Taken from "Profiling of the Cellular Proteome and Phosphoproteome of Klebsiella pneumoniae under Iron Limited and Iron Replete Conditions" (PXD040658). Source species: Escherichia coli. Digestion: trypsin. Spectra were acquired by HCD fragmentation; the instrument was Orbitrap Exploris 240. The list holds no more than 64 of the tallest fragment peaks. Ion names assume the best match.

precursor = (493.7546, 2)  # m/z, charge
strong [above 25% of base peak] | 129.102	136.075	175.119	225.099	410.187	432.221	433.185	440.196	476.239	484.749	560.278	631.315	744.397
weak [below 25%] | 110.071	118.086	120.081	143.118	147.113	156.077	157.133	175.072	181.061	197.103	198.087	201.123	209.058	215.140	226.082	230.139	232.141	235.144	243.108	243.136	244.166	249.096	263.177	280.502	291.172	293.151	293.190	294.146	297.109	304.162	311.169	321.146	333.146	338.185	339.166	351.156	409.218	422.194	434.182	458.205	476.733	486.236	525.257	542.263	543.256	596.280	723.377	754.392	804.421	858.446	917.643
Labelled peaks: y1 175.119 | b2-H2O 225.099 | b2-NH3 226.082 | b2 243.108 | y2 304.162 | b3-H2O 338.185 | b3-NH3 339.166 | b4-H2O 409.218 | y3 432.221 | precursor-H2O++ 484.749 | y4-H2O 542.263 | y4-NH3 543.256 | y4 560.278 | y5 631.315 | y6 744.397 | y7 858.446
Sequence: QNLAQQER [99%]
Mods: none | Elemental formula: C39H67N15O15 | Error: +0.5 ppm | Protein match: Transketolase 1 (tktA, P27302) | Residues: 521-528 | Species: Escherichia coli | Observed mass: 985.495 Da